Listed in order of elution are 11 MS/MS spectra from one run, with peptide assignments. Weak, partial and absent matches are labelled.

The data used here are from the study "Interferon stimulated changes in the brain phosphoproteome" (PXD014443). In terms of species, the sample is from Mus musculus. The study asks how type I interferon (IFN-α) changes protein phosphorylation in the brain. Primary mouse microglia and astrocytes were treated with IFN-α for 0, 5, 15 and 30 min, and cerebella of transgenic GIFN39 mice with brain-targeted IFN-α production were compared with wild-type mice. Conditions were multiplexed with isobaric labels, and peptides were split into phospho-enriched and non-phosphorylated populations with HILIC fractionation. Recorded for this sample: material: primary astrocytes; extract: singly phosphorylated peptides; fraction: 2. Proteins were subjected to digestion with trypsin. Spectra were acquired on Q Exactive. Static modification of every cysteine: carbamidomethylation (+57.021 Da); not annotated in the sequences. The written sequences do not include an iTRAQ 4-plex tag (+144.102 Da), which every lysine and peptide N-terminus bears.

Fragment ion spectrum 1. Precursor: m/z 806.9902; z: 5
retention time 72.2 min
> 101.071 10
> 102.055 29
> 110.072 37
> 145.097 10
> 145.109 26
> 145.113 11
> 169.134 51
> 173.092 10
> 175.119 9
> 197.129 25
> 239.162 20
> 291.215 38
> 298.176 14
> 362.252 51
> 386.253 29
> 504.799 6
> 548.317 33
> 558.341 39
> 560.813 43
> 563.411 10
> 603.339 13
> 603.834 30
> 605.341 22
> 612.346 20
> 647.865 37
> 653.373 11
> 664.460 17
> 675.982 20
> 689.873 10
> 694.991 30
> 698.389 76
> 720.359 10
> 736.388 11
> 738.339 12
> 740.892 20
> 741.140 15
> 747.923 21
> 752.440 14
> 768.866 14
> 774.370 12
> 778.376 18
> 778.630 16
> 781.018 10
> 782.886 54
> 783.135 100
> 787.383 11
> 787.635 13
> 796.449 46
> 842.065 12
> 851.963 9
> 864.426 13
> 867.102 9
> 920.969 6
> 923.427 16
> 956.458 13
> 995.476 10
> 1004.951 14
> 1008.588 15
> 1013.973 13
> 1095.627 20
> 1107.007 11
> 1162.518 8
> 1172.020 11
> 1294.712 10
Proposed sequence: LQPS[+79.9663]TVHDYRQEEGGSDGEEPVTAQSSEQTKK at M+1
Match confidence: 50%
Could also be: LQPST[+79.9663]VHDYRQEEGGSDGEEPVTAQSSEQTKK at M+1 [30%]; LQPSTVHDYRQEEGGS[+79.9663]DGEEPVTAQSSEQTKK at M+1 [10%]; anything else [10%]
The fragments leave the site open.
Marked peaks for the first candidate:
mz,ion
101.071,imm Q
102.055,imm E
110.072,imm H
145.109,tag ion
291.215,y1
298.176,int. PVT
386.253,b2
504.799,y6^2
548.317,y7^2
563.411,y2
603.339,y8-H2O^2
603.834,y8-NH3^2
612.346,y8^2
647.865,y9^2
653.373,b5-H3PO4
664.460,y3
689.873,y10-NH3^2
698.389,y10^2
747.923,y11^2
752.440,b6-H3PO4
796.449,y12^2
851.963,y13-H2O^2
1004.951,b16^2
1008.588,y6
1095.627,y7
1294.712,y9

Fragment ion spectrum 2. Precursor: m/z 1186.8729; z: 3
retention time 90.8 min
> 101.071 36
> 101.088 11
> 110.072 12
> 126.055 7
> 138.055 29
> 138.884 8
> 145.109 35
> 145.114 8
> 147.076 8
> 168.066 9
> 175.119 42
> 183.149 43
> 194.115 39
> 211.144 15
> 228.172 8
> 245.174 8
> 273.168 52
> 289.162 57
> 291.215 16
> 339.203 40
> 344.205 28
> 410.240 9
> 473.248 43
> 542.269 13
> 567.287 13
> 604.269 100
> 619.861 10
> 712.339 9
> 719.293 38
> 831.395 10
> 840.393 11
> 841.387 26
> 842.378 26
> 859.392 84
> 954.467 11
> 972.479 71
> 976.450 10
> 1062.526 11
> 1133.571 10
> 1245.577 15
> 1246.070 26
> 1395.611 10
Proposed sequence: QAQ[+0.9840]S[+79.9663]STEIPLQAESGQGTEEEAAKDGEENR
Match confidence: 90%
Chemical formula: C135[13C]6H229N40[15N]2O63P | Backbone bonds with an ion: 9 of 29 | Order not shown by the fragments: S4-E21, A23-K24, G26-E28
Marked peaks:
mz,ion
101.071,imm Q
145.109,tag ion
175.119,y1
183.149,int. IP-CO
211.144,int. IP
245.174,a1
273.168,b1
289.162,y2
339.203,int. PLQ
344.205,b2
410.240,int. PLQA
473.248,b3
542.269,b4-H3PO4
567.287,y9^2
604.269,y5
719.293,y6
859.392,b7-H3PO4
972.479,b8-H3PO4
1062.526,y8
1133.571,y9
1245.577,y10-NH3

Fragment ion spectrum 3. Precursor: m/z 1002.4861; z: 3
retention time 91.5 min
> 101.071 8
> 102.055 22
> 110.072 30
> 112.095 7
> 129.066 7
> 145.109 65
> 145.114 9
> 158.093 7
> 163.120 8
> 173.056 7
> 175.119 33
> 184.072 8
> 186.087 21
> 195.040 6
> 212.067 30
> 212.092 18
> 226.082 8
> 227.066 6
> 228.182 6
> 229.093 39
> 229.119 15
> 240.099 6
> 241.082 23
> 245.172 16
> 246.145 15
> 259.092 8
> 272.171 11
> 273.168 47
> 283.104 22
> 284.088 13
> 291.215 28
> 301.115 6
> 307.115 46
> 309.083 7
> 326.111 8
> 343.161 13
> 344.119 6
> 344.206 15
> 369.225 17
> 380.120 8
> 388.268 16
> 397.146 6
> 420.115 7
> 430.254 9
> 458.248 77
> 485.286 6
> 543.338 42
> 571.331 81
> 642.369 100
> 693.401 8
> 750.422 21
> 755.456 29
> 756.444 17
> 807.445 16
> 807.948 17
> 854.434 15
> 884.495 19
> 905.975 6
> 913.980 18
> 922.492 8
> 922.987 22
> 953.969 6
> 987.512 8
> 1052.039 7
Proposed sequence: QANLALEQTKNNTEEEEDGQNNNL at M+1
Match confidence: 75%
Could also be: QANLALEQTKNNTEEEEDGQN[+0.9840]NNL [10%]; QANLALEQTKNN[+0.9840]TEEEEDGQNNNL [5%]
The 1 Da shift has two readings: isotope or deamidation.
Marked peaks for the first candidate:
mz,ion
101.071,imm Q
102.055,imm E
145.109,tag ion
158.093,int. AN-CO
173.056,int. DG
186.087,int. AN
229.093,int. NN
229.119,y2-NH3
241.082,int. EE-H2O
245.172,a1
246.145,y2
259.092,int. EE
273.168,b1
301.115,int. DGQ
343.161,y3-NH3
344.206,b2
430.254,a3
458.248,b3
543.338,a4
571.331,b4
642.369,b5
693.401,b10^2
750.422,b11^2
755.456,b6
807.445,b12^2
807.948,b12^2 M+1
884.495,b7
913.980,b14-NH3^2
922.492,b14^2
922.987,b14^2 M+1

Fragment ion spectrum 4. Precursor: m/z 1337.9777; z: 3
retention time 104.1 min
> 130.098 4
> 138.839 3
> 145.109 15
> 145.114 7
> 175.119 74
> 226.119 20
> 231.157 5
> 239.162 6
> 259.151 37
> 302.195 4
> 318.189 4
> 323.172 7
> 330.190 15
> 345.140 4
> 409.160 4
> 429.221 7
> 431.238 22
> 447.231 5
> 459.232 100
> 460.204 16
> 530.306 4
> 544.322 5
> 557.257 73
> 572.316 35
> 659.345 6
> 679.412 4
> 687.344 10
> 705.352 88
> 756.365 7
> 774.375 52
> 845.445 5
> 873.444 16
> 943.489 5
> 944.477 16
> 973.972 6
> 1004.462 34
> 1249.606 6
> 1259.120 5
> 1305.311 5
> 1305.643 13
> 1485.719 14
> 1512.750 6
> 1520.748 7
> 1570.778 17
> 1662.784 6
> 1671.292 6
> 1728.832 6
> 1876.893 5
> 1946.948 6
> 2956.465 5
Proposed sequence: NAEISDVAPVEETRELS[+79.9663]PEQSTAGKPSDGSSALDR at M+1
Match confidence: 80%
Could also be: NAEISDVAPVEET[+79.9663]RELSPEQSTAGKPSDGSSALDR at M+1 [10%]
The fragments leave the site open.
Marked peaks for the first candidate:
mz,ion
145.109,tag ion
175.119,y1
231.157,a1
259.151,b1
302.195,a2
330.190,b2
345.140,int. EQS
431.238,a3
459.232,b3
544.322,a4
572.316,b4
659.345,b5
687.344,y7-H2O
705.352,y7
756.365,b6-H2O
774.375,b6
845.445,a7
873.444,b7
944.477,b8
973.972,y18^2
1004.462,y10
1520.748,y28-H3PO4^2
1876.893,y34^2
1946.948,y18

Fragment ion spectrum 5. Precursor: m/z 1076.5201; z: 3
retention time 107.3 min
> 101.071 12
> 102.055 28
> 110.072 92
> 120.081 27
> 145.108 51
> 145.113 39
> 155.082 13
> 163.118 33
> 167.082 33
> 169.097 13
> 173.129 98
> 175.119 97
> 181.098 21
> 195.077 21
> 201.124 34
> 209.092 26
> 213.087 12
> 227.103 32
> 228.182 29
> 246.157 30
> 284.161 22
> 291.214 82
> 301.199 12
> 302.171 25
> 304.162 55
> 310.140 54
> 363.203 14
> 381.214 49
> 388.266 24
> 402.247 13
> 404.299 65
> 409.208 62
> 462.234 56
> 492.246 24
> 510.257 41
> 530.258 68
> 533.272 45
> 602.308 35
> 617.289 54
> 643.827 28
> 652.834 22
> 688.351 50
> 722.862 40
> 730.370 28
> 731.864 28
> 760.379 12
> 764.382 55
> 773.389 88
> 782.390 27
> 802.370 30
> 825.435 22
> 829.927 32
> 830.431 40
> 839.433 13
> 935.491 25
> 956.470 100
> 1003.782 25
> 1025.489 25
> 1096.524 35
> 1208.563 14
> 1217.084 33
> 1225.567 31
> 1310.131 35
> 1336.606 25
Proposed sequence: TSEAGPDKETASTLVQEAS[+79.9663]PELSPEER at M+1
Match confidence: 95%
Chemical formula: C126[13C]6H217N34[15N]2O55P | Backbone bonds with an ion: 15 of 26 | Order not shown by the fragments: S2-E3, G5-D7, K8-E9, L14-S19, P20-E21, P24-E25
Marked peaks:
mz,ion
101.071,imm Q
102.055,imm E
145.108,tag ion
155.082,int. GP
173.129,int. LS-CO
175.119,y1
201.124,int. LS
209.092,int. PE-H2O
213.087,int. PD
227.103,int. PE
246.157,b1
284.161,int. STL-H2O
302.171,int. STL
304.162,y2
402.247,int. KE
462.234,b3
530.258,y4
533.272,b4
602.308,b9^2
617.289,y5
643.827,b10-H2O^2
652.834,b10^2
688.351,b11^2
722.862,b12-H2O^2
730.370,y6
731.864,b12^2
773.389,b13-H2O^2
782.390,b13^2
802.370,b7
829.927,b14-H2O^2
830.431,b14-H2O^2 M+1
956.470,y8
1025.489,y9-H3PO4
1096.524,y10-H3PO4
1225.567,y11-H3PO4
1310.131,y22-H2O^2

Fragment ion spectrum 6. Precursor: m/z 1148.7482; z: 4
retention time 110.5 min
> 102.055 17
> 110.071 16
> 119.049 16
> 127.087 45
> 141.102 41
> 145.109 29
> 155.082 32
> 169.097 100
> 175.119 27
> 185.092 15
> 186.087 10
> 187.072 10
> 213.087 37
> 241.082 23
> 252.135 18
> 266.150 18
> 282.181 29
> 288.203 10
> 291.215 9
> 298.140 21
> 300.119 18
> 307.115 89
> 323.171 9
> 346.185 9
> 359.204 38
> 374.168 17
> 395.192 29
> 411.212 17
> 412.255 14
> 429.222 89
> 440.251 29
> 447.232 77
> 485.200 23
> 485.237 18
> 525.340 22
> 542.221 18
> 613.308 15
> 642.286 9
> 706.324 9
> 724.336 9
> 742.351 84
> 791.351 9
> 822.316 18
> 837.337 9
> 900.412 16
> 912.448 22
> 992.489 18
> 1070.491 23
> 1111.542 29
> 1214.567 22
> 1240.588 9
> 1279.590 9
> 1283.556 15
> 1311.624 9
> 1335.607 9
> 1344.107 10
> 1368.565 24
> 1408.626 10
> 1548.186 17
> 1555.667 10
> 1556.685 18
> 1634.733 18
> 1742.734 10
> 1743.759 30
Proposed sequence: NSTPS[+79.9663]EPDSGQGPPAEEEEGEEEAAKEEAEAQGVRDHESL at M+2
Match confidence: 75%
Could also be: NST[+79.9663]PSEPDSGQGPPAEEEEGEEEAAKEEAEAQGVRDHESL at M+2 [10%]
The fragments leave the site open.
Marked peaks for the first candidate:
mz,ion
102.055,imm E
110.071,imm H
145.109,tag ion
252.135,int. GPP
266.150,int. PPA
298.140,int. PAE
300.119,int. PDS
323.171,int. GPPA
346.185,b2
395.192,int. PPAE
429.222,b3-H2O
447.232,b3
485.200,int. PDSGQ
485.237,y4
542.221,int. PDSGQG
613.308,b5-H3PO4
742.351,b6-H3PO4
822.316,b6-H2O
912.448,y8
992.489,y17^2
1070.491,y28^3
1111.542,y10
1214.567,y21^2
1240.588,y11
1283.556,b12-H3PO4
1311.624,y12
1548.186,y27-NH3^2
1556.685,y27^2

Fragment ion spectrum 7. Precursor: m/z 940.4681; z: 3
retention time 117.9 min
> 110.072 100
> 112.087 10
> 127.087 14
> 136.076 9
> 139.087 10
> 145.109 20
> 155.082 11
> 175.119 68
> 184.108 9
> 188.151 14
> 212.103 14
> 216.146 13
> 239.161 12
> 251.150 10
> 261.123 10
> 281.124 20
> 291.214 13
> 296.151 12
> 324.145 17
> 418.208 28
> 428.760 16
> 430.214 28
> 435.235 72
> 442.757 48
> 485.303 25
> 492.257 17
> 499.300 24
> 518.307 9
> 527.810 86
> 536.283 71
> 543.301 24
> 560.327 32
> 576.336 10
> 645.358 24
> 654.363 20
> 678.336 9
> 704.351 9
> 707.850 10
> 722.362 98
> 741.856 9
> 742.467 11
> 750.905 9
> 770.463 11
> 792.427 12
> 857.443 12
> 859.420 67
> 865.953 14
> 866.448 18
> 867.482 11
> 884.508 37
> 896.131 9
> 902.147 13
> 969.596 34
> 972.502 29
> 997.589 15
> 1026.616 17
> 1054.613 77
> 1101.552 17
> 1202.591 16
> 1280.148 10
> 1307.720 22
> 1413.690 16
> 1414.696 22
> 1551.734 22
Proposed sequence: ATSRPINLGPSS[+79.9663]PNTEIHWTPYR at M+1
Match confidence: 95%
Chemical formula: C119[13C]3H189N35[15N]O39P | Backbone bonds with an ion: 16 of 22 | Order not shown by the fragments: T2-R4, P5-I6, S11-S12, P13-N14, P21-Y22
Marked peaks:
mz,ion
110.072,imm H
112.087,imm R-NH3
127.087,int. GP-CO
136.076,imm Y
145.109,tag ion
155.082,int. GP
175.119,y1
184.108,int. PN-CO
188.151,a1
212.103,int. PN
216.146,b1
251.150,int. IH
261.123,int. PY
296.151,int. HW-CO
324.145,int. HW
418.208,y3-NH3
430.214,y6^2
435.235,y3
442.757,b7^2
499.300,b8^2
527.810,b9^2
536.283,y4
543.301,b4-NH3
560.327,b4
576.336,b10^2
654.363,b12-H3PO4^2
704.351,y5-H2O
722.362,y5
741.856,y12-H3PO4^2
742.467,a6
770.463,b6
859.420,y6
867.482,b7-NH3
884.508,b7
969.596,a8
972.502,y7
997.589,b8
1026.616,a9
1054.613,b9
1101.552,y8
1202.591,y9
1307.720,b12-H3PO4
1413.690,y11
1414.696,y11 M+1

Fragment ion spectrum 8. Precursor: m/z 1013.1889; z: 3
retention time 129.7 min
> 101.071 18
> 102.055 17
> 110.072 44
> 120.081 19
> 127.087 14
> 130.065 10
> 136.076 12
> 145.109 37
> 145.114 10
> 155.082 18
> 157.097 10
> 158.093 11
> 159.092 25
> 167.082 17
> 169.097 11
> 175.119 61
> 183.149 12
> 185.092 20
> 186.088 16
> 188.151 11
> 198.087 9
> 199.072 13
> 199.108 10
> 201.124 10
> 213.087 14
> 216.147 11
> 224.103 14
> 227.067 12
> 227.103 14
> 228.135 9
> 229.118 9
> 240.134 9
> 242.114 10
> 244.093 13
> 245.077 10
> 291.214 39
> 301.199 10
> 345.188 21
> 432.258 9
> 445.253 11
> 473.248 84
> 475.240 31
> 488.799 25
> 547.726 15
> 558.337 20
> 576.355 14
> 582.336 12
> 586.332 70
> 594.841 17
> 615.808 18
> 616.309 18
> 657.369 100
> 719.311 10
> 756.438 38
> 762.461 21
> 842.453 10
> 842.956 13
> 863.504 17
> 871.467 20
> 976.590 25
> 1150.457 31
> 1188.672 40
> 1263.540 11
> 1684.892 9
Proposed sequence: AEQLAVN[+0.9840]GAS[+79.9663]LGPSISEPDLTSVKER
Match confidence: 80%
Could also be: anything else [20%]
Marked peaks:
mz,ion
101.071,imm Q
102.055,imm E
127.087,int. GP-CO
145.109,tag ion
155.082,int. GP
157.097,int. PS-CO
158.093,y1-NH3
167.082,int. PS-H2O
175.119,y1
185.092,int. PS
188.151,a1
199.108,int. EP-CO
201.124,int. SI
213.087,int. PD
216.147,b1
224.103,int. GPS-H2O
227.103,int. EP
229.118,int. DL
242.114,int. GPS
244.093,int. N[+0.9840]GA
345.188,b2
432.258,y6^2
445.253,a3
473.248,b3
488.799,y7^2
558.337,a4
576.355,y3
586.332,b4
594.841,y9^2
657.369,b5
756.438,b6
762.461,y5
842.453,y14-H2O^2
842.956,y14-NH3^2
863.504,y6
871.467,b7
976.590,y7
1188.672,y9
1684.892,y14-NH3

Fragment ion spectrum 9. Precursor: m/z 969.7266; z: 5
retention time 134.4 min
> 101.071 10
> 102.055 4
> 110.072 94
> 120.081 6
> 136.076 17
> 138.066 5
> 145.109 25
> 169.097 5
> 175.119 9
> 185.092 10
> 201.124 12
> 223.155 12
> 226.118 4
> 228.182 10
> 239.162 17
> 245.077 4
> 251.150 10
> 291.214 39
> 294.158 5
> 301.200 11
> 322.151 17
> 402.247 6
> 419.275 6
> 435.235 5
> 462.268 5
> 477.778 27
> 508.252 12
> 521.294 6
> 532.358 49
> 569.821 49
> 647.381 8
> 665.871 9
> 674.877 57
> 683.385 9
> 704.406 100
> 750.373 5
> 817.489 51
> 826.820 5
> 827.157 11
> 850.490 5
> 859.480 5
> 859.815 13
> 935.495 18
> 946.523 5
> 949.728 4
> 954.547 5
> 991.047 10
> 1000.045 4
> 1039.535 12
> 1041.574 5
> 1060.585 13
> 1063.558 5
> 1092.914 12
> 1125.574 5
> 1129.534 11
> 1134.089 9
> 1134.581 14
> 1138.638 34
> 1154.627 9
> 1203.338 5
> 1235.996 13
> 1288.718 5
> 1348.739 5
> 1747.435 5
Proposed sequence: AYELEKRTS[+79.9663]PQVLGHILKPGTTESGALSLDPSHIGDLQK at M+2
Match confidence: 85%
Could also be: AYELEKRT[+79.9663]SPQVLGHILKPGTTESGALSLDPSHIGDLQK at M+2 [5%]
The fragments leave the site open.
Chemical formula: C200[13C]12H350N55[15N]4O67P | Backbone bonds with an ion: 14 of 38 | Order not shown by the fragments: A1-E3, L4-E5, K6-H15, I16-K18, P19-A26, L27-D30
Marked peaks for the first candidate:
mz,ion
101.071,imm Q
102.055,imm E
110.072,imm H
136.076,imm Y
145.109,tag ion
185.092,int. PS
201.124,int. LS
223.155,int. HI-CO
226.118,int. PQ
251.150,int. HI
291.214,y1
322.151,int. PSH
402.247,y2-NH3
419.275,y2
435.235,int. PSHI
477.778,y7^2
508.252,b3
521.294,y8^2
532.358,y3
569.821,y9^2
647.381,y4
674.877,b9-H3PO4^2
704.406,y5
750.373,b5
817.489,y6
859.480,b18^3
859.815,b18^3 M+1
949.728,parent-H3PO4^5
954.547,y7
1039.535,b15^2
1041.574,y8
1092.914,b26^3
1125.574,y21-NH3^2
1134.089,y21^2
1134.581,y21^2 M+1
1138.638,y9
1288.718,b18^2
1348.739,b9-H3PO4

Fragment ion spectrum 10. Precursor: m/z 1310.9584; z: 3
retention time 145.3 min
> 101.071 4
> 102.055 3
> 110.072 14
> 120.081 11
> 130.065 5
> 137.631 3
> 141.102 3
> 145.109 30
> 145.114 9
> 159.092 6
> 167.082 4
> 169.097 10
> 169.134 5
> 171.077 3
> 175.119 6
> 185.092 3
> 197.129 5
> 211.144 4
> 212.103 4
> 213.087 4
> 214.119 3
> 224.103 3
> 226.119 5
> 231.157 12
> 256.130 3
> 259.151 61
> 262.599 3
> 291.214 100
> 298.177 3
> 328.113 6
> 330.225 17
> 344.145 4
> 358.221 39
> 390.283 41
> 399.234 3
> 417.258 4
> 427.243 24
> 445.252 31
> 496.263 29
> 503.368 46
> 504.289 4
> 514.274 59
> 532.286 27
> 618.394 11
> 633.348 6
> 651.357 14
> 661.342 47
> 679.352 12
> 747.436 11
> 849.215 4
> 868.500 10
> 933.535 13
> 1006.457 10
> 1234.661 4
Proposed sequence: NVSSFPDDATS[+79.9663]PLQENRNNQGTVNWSVEDIVK at M+2
Match confidence: 50%
Could also be: NVSSFPDDAT[+79.9663]SPLQENRNNQGTVNWSVEDIVK at M+2 [15%]; NVSSFPDDATSPLQENRNNQGT[+79.9663]VNWSVEDIVK at M+2 [10%]; anything else [25%]
The fragments leave the site open.
Marked peaks for the first candidate:
mz,ion
101.071,imm Q
102.055,imm E
120.081,imm F
145.109,tag ion
159.092,imm W
185.092,int. PD-CO
211.144,int. PL
213.087,int. PD
214.119,int. VN
231.157,a1
259.151,b1
291.214,y1
328.113,int. PDD
330.225,a2
344.145,int. VED
358.221,b2
390.283,y2
417.258,a3
427.243,b3-H2O
445.252,b3
503.368,y3
504.289,a4
514.274,b4-H2O
532.286,b4
618.394,y4
651.357,a5
661.342,b5-H2O
679.352,b5
747.436,y5
933.535,y7
1006.457,b8

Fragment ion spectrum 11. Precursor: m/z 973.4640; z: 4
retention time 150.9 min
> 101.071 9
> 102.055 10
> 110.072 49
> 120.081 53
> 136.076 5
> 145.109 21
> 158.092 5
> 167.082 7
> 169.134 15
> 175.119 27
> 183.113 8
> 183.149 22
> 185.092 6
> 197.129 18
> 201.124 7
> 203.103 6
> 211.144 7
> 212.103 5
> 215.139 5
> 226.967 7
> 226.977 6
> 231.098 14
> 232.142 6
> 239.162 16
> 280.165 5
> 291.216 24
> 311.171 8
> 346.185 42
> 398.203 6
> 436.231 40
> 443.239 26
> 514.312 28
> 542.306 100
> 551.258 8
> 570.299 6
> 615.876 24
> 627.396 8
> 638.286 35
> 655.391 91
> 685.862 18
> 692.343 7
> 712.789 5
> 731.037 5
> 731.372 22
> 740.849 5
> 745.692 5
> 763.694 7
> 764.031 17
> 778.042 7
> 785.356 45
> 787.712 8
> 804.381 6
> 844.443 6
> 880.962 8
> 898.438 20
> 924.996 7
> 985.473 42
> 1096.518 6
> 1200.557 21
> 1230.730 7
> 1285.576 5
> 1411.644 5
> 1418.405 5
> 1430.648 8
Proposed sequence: SNPVIPIS[+79.9663]SSNHSARSPFEGAVTESQSLFSDNFR at M+2
Match confidence: 30%
Could also be: SNPVIPISSSNHSARS[+79.9663]PFEGAVTESQSLFSDNFR at M+2 [20%]; SNPVIPISS[+79.9663]SNHSARSPFEGAVTESQSLFSDNFR at M+2 [20%]; SNPVIPISSS[+79.9663]NHSARSPFEGAVTESQSLFSDNFR at M+2 [10%]; anything else [20%]
The fragments leave the site open.
Marked peaks for the first candidate:
mz,ion
101.071,imm Q
102.055,imm E
110.072,imm H
120.081,imm F
145.109,tag ion
158.092,y1-NH3
167.082,int. SP-H2O
169.134,int. PV-CO
175.119,y1
183.113,int. VT-H2O
183.149,int. IP-CO
185.092,int. SP
197.129,int. PV
201.124,int. VT
203.103,int. TE-CO
211.144,int. IP
212.103,int. NP
231.098,int. TE
232.142,b1
311.171,int. NPV
346.185,b2
436.231,y3
443.239,b3
514.312,a4
542.306,b4
551.258,y4
627.396,a5
638.286,y5
655.391,b5
763.694,b20^3
764.031,b20^3 M+1
785.356,y6
880.962,b16-H3PO4^2
898.438,y7
985.473,y8
1096.518,y9-NH3
1200.557,y10
1430.648,y12